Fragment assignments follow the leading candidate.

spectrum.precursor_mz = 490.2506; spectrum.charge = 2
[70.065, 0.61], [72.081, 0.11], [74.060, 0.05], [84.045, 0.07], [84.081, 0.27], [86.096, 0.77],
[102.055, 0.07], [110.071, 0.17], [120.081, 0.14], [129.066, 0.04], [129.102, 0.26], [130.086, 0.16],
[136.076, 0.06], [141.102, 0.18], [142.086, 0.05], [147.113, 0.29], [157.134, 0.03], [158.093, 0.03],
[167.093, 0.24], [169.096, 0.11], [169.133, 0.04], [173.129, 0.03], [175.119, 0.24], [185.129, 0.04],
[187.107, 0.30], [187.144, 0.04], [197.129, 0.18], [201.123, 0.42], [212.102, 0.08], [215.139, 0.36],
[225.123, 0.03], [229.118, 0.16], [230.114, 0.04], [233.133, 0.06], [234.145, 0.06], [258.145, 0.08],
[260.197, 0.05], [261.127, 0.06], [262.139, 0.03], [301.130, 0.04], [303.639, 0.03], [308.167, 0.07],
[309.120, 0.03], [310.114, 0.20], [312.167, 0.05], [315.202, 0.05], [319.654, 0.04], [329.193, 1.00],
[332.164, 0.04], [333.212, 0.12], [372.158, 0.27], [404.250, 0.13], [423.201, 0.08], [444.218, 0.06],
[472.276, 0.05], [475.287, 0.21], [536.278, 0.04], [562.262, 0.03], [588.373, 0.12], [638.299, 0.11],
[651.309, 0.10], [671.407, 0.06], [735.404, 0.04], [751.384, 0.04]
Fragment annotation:
- 175.12: y1 +R
- 329.19: y3 +PG
- 444.22: y4 +D
- 638.30: y5 +H[+57.0215]
- 319.65: y5²⁺
- 751.38: y6 +I
- 229.12: b2 +DI
- 536.28: b4 +IH[+57.0215]
- 651.31: b5 +D
- 158.09: y1-NH3
- 312.17: y3-NH3
- 201.12: a2
- 310.11: internal-H[+57.0215]D
- 423.20: internal-IH[+57.0215]D
- 70.07: immonium P
- 86.10: immonium L/I
- 110.07: immonium H
Likeliest peptide: DIIH[+57.0215]DPGR - 90%
Theoretical neutral mass: 978.4883 Da
Error: -1.7 ppm
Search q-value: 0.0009
Order not shown by the fragments: D1-I2, P6-G7

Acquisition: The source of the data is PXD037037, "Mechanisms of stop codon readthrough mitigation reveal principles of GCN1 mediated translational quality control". The study covers Caenorhabditis elegans and Homo sapiens. Protein cleavage by trypsin. The fragmentation method was HCD, and the measurements were made on Q Exactive HF.